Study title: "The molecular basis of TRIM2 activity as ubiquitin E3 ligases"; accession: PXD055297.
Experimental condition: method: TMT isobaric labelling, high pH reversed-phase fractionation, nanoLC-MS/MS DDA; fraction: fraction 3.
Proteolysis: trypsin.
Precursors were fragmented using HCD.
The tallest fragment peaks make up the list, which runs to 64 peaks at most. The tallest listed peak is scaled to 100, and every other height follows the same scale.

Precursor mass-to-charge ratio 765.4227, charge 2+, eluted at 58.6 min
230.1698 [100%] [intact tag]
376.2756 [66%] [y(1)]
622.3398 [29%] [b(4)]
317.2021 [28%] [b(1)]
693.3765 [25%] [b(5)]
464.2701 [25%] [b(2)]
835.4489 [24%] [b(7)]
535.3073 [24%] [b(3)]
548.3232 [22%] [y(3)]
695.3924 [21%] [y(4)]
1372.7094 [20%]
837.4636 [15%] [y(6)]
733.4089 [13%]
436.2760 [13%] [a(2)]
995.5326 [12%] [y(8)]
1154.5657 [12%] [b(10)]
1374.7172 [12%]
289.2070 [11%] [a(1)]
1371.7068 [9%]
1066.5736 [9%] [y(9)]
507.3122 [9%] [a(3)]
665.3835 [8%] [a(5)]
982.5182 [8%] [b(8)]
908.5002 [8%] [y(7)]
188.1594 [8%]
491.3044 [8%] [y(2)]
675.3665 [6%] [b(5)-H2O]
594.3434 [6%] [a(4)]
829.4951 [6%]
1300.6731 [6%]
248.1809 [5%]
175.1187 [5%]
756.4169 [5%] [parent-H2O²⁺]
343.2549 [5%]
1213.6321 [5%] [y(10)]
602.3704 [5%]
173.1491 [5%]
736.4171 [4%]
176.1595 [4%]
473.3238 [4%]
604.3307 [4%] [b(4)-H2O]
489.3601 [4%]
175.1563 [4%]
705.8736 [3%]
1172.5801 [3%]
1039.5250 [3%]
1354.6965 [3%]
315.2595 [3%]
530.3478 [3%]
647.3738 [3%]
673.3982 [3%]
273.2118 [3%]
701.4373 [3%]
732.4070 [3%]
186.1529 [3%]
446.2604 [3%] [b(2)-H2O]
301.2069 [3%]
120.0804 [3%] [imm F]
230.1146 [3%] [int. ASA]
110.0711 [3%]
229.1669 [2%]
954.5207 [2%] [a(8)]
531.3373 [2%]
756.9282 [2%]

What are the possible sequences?
- [TMT6plex]-SFASAAAFGDK[TMT6plex] - 0.99

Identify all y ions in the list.
y1, y2, y3, y4, y6, y7, y8, y9 and y10.

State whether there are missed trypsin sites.
No, none.

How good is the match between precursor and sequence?
The m/z should be 765.4218 in theory, so the error is +1.1 ppm.

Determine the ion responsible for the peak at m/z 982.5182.
m/z 982.5182 is labelled b(8), which refers to the first 8 residues (SFASAAAF), charge 1+.